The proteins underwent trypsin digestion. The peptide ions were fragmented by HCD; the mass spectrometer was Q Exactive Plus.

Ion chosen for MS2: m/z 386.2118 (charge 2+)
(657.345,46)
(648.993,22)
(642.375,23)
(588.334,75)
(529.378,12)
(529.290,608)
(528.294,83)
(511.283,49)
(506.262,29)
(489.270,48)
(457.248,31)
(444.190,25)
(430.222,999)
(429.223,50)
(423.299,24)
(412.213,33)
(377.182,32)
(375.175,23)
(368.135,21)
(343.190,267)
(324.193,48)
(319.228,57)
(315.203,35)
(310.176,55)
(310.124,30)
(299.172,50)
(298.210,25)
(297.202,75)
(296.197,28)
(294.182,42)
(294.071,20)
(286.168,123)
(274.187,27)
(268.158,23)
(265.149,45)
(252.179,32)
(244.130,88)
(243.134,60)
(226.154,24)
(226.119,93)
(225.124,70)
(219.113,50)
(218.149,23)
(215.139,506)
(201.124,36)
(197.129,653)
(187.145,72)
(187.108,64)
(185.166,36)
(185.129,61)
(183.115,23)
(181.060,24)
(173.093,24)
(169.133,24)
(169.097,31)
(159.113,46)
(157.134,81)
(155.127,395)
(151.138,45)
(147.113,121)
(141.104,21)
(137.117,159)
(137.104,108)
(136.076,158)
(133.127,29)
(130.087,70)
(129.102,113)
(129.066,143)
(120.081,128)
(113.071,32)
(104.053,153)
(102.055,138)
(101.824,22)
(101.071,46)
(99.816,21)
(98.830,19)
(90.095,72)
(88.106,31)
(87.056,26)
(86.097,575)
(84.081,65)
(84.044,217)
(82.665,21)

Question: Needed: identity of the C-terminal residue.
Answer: Lysine, written K.

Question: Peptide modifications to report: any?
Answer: Yes, it has a heavy SILAC label on K7.

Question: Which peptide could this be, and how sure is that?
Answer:
#1 EIVSGMK(+8)	almost certain, 99%

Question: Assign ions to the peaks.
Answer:
84.044 → imm E-H2O
86.097 → imm L/I
102.055 → a(1)
104.053 → imm M
137.117 → y(1)-H2O
155.127 → y(1)
159.113 → int. VS-CO
169.097 → int. VS-H2O
187.108 → int. VS
215.139 → a(2)
225.124 → b(2)-H2O
226.119 → int. VSG-H2O
243.134 → b(2)
244.130 → int. VSG
265.149 → y(5)++
268.158 → y(2)-H2O
286.168 → y(2)
324.193 → b(3)-H2O
343.190 → y(3)
412.213 → y(4)-H2O
430.222 → y(4)
511.283 → y(5)-H2O
529.290 → y(5)
642.375 → y(6)

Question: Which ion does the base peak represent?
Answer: m/z 430.222, ion y(4), the last 4 residues (SGMK), charge 1+.

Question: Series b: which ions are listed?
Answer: b2.

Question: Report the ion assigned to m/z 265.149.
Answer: The ion y(5)++ gives the peak at m/z 265.149; it corresponds to the last 5 residues (VSGMK), charge 2+.